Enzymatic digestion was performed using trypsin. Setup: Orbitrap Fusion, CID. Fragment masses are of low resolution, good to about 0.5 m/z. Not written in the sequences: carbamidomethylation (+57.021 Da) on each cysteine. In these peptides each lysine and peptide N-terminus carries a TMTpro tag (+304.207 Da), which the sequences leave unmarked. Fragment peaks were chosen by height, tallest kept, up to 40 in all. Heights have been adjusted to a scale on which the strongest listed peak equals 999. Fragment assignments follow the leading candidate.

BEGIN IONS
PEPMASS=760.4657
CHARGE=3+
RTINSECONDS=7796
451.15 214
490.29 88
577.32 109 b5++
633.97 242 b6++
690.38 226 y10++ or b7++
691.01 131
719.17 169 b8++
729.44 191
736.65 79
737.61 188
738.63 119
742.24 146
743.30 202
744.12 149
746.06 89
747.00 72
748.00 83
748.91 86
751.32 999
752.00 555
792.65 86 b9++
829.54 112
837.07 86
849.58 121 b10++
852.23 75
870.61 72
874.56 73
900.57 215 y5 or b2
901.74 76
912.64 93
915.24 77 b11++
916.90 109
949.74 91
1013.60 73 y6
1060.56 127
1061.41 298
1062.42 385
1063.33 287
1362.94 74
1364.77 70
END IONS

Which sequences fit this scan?
YKPGVLLGFNMK (0.99)

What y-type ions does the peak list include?
y6.